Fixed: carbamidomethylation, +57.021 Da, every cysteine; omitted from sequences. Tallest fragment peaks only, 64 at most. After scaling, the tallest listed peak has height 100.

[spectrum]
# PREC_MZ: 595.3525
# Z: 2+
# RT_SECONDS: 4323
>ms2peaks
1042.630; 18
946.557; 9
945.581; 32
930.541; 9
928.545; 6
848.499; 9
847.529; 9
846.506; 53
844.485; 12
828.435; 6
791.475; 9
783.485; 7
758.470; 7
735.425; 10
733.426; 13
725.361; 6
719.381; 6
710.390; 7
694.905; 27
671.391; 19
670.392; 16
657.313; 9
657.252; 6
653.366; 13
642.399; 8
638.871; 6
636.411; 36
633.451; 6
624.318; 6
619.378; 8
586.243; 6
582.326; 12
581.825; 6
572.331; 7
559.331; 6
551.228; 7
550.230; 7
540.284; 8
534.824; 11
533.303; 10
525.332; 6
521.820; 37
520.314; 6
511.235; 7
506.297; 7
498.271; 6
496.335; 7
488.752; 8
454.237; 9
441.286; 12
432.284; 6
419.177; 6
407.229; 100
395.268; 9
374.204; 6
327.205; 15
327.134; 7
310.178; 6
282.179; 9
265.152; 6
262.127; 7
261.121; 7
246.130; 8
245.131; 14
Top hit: FPVLNVLPYK
How sure: 65%
Next best: FPVLNVIPYK (35%)
Leucine and isoleucine cannot be told apart here.
What each peak is, taking the likeliest candidate: y3 407.23, y7 846.51, y9++ 521.82, internal PVLNVL 636.41, y8 945.58, y9 1042.63, b6 670.39, internal VLN 327.21, b2 245.13, b6-NH3 653.37, y6 733.43, y5 619.38, a6 642.40, b7 783.49, y8-NH3 928.55, y4 520.31, y2 310.18

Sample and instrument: Sampled organism(s): Adineta vaga. Recorded for this sample: material: whole animal soluble protein extract. Proteins were proteolysed with trypsin. Spectra from timsTOF Pro.